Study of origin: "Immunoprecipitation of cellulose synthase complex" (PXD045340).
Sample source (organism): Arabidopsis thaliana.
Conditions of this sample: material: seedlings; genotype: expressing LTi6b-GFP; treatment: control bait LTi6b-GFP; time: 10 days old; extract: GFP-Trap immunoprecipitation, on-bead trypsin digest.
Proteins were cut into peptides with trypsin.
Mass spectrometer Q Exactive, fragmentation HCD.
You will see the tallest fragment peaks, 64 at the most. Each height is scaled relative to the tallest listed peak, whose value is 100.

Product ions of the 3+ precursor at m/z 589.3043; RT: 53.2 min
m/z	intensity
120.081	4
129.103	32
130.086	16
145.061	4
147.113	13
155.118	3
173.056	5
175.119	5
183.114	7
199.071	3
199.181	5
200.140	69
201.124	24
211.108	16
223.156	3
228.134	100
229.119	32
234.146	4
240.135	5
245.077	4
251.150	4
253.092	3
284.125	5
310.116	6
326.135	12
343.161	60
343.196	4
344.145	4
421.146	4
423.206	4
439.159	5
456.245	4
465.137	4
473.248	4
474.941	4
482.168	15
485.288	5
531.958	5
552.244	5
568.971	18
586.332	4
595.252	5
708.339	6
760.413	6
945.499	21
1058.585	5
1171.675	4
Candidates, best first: {"[Carbamyl]-EGDHIIIGQC[Carbamidomethyl]RPLSK": "60%", "[Carbamyl]-EGDHLIIGQC[Carbamidomethyl]RPLSK": "25%"}
The sequence fits with Ile and with Leu.
Observed mass: 1764.891 Da
Annotated peaks, assuming the first:
147.113  y1
234.146  y2
760.413  y6
945.499  y8
473.248  y8++
1058.585  y9
1171.675  y10
586.332  y10++
531.958  y14+++
173.056  b1
482.168  b4
595.252  b5
708.339  b6
129.103  y1-H2O
130.086  y1-NH3
145.061  a1